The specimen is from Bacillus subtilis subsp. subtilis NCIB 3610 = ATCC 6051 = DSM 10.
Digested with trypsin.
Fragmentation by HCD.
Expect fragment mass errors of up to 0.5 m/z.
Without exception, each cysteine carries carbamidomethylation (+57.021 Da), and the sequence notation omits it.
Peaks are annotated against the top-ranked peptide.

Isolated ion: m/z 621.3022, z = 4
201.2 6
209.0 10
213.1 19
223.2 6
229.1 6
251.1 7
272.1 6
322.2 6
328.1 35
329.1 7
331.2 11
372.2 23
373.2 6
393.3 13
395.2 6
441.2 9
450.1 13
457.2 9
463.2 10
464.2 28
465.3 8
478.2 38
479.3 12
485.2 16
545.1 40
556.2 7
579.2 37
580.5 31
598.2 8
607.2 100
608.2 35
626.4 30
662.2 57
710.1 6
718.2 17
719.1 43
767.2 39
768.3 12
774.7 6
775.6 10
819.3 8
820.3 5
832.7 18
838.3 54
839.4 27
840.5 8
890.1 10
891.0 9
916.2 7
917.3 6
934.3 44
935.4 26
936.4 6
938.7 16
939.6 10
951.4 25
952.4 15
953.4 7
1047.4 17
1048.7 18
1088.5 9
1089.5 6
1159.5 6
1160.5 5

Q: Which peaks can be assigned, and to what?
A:
| m/z | ion |
|---|---|
| 229.1 | y2-NH3 |
| 331.2 | b3 |
| 393.3 | y3 |
| 464.2 | y4 |
| 465.3 | y4 isotope |
| 478.2 | b4 |
| 479.3 | b4 isotope |
| 579.2 | y5 |
| 580.5 | y11(2+) |
| 607.2 | b5 |
| 608.2 | b5 isotope |
| 662.2 | b11(2+) or y12(2+) |
| 718.2 | y13(2+) or y19(3+) |
| 767.2 | y7 |
| 768.3 | y7 isotope |
| 774.7 | y14(2+) |
| 819.3 | b7 |
| 832.7 | y15(2+) |
| 838.3 | y8 |
| 839.4 | y8 isotope |
| 890.1 | y16(2+) |
| 916.2 | b8-H2O |
| 934.3 | b8 |
| 935.4 | b8 isotope |
| 938.7 | y17(2+) |
| 951.4 | y9 |
| 1047.4 | b9 |
| 1088.5 | y10 |
| 1089.5 | y10 isotope |
| 1159.5 | y11 |
| 1160.5 | b10 |

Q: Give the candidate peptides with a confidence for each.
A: RSSFEPDDLIYAHIAGMDAFAR, probability 99%

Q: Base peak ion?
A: The ion observed at m/z 607.2 is b5. It represents the first 5 residues (RSSFE), charge 1+.

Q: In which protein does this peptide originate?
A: Xylose isomerase (xylA, P0CI80), residues 350 to 371.

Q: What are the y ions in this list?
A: y3, y4, y5, y7, y8, y9, y10, y11, y14, y15, y16 and y17.

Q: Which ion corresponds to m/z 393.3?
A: That peak, m/z 393.3, is y3: the last 3 residues (FAR), charge 1+.